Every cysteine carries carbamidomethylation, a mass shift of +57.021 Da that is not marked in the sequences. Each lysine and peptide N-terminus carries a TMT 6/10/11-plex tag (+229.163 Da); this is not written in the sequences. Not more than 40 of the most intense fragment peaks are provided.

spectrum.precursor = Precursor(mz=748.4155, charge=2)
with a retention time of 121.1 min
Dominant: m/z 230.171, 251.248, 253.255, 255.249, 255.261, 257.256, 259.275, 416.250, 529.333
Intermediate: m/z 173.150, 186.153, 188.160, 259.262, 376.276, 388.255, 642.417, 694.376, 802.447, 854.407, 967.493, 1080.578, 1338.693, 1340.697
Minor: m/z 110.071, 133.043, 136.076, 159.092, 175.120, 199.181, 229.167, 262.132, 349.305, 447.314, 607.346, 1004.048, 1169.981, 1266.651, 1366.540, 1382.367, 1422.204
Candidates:
  WLICSCAK (99%)
Molecular formula: C61[13C]8H112N14[15N]2O16S2; Bond coverage: 7 of 7; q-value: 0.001; Protein: Link domain-containing protein (MGAL_10B058414, A0A8B6BRW7); Observed mass: 1494.816 Da
Peak assignments: 376.28: y(1), 447.31: y(2), 607.35: y(3), 694.38: y(4), 854.41: y(5), 967.49: y(6), 1080.58: y(7), 416.25: b(1), 529.33: b(2), 642.42: b(3), 802.45: b(4), 388.26: a(1), 133.04: immonium C(cam), 159.09: immonium W, 230.17: tag ion

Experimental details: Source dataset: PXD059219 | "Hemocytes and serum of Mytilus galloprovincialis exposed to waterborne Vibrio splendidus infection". The sample was prepared from Mytilus galloprovincialis. Sample conditions: run type: fraction series; material: hemocytes; tmt mix: 5 control and 5 Vibrio splendidus infected pools; fraction: high pH fraction 8. Digestion: trypsin. Spectra from LTQ Orbitrap Elite.